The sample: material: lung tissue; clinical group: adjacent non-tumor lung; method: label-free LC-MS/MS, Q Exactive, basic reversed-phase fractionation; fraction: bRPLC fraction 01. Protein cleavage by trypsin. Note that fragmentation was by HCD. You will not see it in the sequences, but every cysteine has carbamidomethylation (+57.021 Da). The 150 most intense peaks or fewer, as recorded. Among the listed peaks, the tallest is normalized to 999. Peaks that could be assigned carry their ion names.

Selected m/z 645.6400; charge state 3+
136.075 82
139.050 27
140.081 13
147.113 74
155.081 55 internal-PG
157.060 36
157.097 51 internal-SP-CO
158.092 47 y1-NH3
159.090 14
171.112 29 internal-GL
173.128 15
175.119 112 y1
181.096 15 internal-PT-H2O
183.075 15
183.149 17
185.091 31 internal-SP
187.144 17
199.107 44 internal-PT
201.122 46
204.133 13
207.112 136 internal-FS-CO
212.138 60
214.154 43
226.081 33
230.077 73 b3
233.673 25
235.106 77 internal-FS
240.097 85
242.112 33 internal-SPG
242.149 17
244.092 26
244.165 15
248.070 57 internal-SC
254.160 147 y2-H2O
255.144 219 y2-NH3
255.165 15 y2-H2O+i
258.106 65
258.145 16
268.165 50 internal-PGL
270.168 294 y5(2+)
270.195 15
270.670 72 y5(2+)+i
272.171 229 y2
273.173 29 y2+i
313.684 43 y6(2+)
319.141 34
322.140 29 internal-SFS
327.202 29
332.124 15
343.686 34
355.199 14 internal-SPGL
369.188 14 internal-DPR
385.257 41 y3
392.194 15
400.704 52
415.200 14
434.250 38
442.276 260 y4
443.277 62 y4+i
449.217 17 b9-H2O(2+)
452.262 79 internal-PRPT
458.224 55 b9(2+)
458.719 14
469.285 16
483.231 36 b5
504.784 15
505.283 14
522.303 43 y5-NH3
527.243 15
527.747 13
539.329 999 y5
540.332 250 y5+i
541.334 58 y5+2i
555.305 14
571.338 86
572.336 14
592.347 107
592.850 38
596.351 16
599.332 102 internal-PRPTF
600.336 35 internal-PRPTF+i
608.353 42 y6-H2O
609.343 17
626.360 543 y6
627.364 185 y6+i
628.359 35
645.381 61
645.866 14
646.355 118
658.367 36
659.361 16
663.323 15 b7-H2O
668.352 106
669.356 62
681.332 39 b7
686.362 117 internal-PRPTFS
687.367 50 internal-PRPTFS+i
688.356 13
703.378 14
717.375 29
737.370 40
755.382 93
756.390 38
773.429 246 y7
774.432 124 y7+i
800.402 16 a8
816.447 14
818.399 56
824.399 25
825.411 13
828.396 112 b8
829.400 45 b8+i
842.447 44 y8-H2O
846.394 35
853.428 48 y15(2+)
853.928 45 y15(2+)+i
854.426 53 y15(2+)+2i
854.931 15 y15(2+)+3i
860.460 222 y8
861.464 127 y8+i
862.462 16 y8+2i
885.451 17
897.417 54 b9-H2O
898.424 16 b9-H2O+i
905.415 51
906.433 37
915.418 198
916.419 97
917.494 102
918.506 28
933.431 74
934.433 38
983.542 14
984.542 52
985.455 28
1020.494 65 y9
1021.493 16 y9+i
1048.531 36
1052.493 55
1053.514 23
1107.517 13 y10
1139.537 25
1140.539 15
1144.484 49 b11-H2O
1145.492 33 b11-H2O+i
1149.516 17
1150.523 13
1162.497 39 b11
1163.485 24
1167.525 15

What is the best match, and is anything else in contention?
1. GGDPRPTFSCSFSPGLPR: 90%

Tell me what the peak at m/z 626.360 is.
m/z 626.360 represents y6, namely the last 6 residues (SPGLPR), charge 1+.

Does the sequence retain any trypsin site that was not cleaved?
Missed sites: 0.